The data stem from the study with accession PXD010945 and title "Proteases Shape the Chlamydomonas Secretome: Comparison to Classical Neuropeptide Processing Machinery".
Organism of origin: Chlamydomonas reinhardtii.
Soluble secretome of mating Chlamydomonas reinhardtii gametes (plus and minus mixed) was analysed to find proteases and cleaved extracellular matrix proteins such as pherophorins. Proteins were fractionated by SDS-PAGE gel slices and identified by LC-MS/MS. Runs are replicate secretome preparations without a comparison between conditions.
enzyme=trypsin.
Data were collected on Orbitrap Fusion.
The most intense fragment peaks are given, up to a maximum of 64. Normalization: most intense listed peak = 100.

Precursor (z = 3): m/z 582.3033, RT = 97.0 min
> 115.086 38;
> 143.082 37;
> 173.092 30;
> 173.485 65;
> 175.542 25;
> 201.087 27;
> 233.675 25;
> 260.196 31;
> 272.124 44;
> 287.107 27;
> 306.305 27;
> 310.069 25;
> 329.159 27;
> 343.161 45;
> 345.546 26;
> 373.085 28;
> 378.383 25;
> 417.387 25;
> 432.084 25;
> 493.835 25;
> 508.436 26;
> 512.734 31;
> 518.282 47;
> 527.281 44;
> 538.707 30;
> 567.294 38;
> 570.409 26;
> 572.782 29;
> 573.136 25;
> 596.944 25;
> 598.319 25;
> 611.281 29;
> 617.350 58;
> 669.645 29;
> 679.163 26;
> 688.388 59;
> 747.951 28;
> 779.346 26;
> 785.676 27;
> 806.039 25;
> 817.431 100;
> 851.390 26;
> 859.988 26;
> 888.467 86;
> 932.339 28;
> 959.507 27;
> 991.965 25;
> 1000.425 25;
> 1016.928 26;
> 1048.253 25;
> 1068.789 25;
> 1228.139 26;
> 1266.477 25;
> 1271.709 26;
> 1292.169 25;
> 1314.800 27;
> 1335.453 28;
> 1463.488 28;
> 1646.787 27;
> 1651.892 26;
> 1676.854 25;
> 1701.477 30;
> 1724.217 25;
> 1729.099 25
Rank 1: AAEALAATSAAEAVEELK
Conf.: high
Next best: nothing close
Molecular formula: C74H125N19O29
Theoretical neutral mass: 1743.8891 Da
Mass error: -0.6 ppm
Bonds covered: 12 of 17
From protein: Flagellar radial spoke protein 2 (RSP2, Q6UBQ3)
Location: 330-347
Precursor neutral mass: 1743.888 Da
Residues the ladder does not order: L5-A6, T8-S9, L17-K18
Peak assignments: [(817.431, "y7"), (888.467, "y8"), (688.388, "y6"), (617.350, "y5"), (518.282, "y4"), (343.161, "b4"), (272.124, "b3"), (527.281, "b6"), (115.086, "a2"), (143.082, "b2"), (260.196, "y2"), (959.507, "y9"), (598.319, "b7")]